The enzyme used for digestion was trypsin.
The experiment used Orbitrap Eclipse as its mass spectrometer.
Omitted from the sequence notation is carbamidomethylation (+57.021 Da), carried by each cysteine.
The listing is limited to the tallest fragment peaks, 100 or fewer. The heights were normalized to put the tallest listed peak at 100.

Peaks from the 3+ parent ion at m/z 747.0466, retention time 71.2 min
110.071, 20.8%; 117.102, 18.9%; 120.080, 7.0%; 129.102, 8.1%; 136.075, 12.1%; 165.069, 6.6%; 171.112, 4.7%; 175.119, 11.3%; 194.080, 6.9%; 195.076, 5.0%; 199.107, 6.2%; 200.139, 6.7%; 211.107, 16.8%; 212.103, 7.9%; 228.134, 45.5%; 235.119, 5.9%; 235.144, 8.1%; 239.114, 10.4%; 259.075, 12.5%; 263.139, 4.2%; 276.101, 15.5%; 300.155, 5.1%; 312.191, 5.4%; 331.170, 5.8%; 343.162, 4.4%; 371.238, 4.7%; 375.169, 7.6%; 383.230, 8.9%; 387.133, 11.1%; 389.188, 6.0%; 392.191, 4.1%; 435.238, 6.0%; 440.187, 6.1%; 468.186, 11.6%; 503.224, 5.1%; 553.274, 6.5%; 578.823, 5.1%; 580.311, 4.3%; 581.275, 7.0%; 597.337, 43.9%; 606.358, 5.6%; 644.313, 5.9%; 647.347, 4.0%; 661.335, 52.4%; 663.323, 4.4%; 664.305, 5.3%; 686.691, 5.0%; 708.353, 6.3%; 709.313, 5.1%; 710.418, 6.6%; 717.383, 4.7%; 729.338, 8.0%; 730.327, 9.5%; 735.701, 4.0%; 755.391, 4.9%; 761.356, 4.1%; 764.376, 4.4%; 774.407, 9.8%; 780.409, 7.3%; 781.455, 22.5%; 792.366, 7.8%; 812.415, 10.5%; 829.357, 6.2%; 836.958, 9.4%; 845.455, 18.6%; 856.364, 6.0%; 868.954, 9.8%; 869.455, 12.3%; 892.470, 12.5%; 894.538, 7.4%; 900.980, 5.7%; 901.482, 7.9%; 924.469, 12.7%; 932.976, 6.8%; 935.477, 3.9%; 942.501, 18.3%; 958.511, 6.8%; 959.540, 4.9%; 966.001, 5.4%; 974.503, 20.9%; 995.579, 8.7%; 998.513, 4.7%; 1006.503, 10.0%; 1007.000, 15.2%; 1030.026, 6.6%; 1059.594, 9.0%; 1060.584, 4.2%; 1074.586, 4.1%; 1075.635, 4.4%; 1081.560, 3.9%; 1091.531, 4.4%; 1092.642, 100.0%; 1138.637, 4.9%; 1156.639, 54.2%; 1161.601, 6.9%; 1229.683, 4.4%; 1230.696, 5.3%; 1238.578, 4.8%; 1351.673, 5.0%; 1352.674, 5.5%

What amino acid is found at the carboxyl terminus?
Arginine (R).

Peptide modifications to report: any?
Yes, oxidation on M3 and oxidation on M18.

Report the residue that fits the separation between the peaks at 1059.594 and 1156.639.
The match is proline (P): gap 97.045, residue mass 97.053.

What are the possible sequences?
1) VQM(+15.99)QLNDTHPTIAIPELM(+15.99)R (near certain)

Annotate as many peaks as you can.
immonium H = 110.071, y1 = 175.119, a2 = 200.139, b2-NH3 = 211.107, b2 = 228.134, int PTI = 312.191, y5++ = 331.170, int LND = 343.162, y3-CH4SO = 371.238, b3 = 375.169, int PTIA = 383.230, int M(+15.99)QL = 389.188, y3 = 435.238, int NDTH = 468.186, b4 = 503.224, y10++ = 578.823, y5-CH4SO = 597.337, y5-NH3 = 644.313, y11++ = 647.347, y5 = 661.335, y6-CH4SO = 710.418, y13++ = 755.391, y6 = 774.407, y14-CH4SO++ = 780.409, y7-CH4SO = 781.455, y14++ = 812.415, y15-CH4SO++ = 836.958, y7 = 845.455, y15++ = 868.954, y15++ isotope = 869.455, y8-CH4SO = 894.538, y16-CH4SO++ = 900.980, y16-CH4SO++ isotope = 901.482, y16-NH3++ = 924.469, y16++ = 932.976, y17-CH4SO++ = 974.503, y17++ = 1006.503, y17++ isotope = 1007.000, y9 = 1059.594, y10-CH4SO = 1092.642, y10-H2O = 1138.637, y10 = 1156.639

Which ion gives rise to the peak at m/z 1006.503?
It is y17++ at m/z 1006.503: the last 17 residues (MQLNDTHPTIAIPELMR), charge 2+.

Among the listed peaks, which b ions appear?
b2, b3 and b4.

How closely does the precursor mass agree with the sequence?
The theoretical value, m/z 747.0452, yields a relative error of +1.9 ppm.

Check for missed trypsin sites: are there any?
No, none.